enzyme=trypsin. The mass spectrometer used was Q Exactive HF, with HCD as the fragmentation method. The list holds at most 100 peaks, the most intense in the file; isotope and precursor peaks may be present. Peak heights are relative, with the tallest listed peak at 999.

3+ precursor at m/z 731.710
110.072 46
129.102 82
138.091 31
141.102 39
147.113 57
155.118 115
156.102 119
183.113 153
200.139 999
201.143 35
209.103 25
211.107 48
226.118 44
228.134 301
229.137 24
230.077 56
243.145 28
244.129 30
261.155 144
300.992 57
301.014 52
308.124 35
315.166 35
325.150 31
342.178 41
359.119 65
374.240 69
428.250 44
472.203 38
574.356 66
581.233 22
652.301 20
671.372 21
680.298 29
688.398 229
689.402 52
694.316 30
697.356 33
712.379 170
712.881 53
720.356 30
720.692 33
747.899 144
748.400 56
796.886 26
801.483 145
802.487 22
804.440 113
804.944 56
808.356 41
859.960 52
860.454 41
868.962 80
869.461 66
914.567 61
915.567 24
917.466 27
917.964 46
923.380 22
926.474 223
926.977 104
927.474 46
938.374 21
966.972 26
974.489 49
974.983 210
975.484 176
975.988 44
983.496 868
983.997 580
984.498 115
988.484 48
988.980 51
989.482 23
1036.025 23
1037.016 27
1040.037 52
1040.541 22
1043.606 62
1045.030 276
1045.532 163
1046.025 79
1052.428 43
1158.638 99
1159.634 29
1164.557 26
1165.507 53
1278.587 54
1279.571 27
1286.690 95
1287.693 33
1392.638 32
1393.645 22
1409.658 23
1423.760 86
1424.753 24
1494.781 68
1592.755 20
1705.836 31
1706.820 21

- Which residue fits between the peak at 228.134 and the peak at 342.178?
  Here the gap is 114.044, a match for asparagine (N) with its residue mass of 114.043.

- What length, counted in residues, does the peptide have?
  Peptide length = 18 residues.

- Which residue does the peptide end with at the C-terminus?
  Lysine, K.

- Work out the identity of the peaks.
  imm(H) = 110.072, y1-H2O = 129.102, y1 = 147.113, a2 = 200.139, a2 iso1 = 201.143, int. AH = 209.103, b2-NH3 = 211.107, b2 = 228.134, b2 iso1 = 229.137, int. ND = 230.077, y2-H2O = 243.145, y2-NH3 = 244.129, y2 = 261.155, int. NK[Lactyl] = 315.166, b3-NH3 = 325.150, b3 = 342.178, int. NDE = 359.119, y3 = 374.240, int. INK[Lactyl] = 428.250, int. LNDE = 472.203, y4 = 574.356, y5-NH3 = 671.372, y5 = 688.398, y5 iso1 = 689.402, y11^2+ = 712.379, y11^2+ iso1 = 712.881, y12^2+ = 747.899, y12^2+ iso1 = 748.400, y6 = 801.483, y6 iso1 = 802.487, y13^2+ = 804.440, y13^2+ iso1 = 804.944, y14-H2O^2+ = 859.960, y14-H2O^2+ iso1 = 860.454, y14^2+ = 868.962, y14^2+ iso1 = 869.461, y7 = 914.567, y7 iso1 = 915.567, y15-H2O^2+ = 917.466, y15-NH3^2+ = 917.964, y15^2+ = 926.474, y15^2+ iso1 = 926.977, y15^2+ iso2 = 927.474, y16-H2O^2+ = 974.489, y16-NH3^2+ = 974.983, y16-NH3^2+ iso1 = 975.484, y16-NH3^2+ iso2 = 975.988, y16^2+ = 983.496, y16^2+ iso1 = 983.997, y16^2+ iso2 = 984.498, y17^2+ = 1040.037, y17^2+ iso1 = 1040.541, y8 = 1043.606, y9 = 1158.638, y9 iso1 = 1159.634, y10 = 1286.690, y10 iso1 = 1287.693, b12 = 1392.638, b12 iso1 = 1393.645, y11 = 1423.760, y11 iso1 = 1424.753, y12 = 1494.781

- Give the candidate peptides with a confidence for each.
  NLNDEIAHQDELINK[Lactyl]LNK (90%)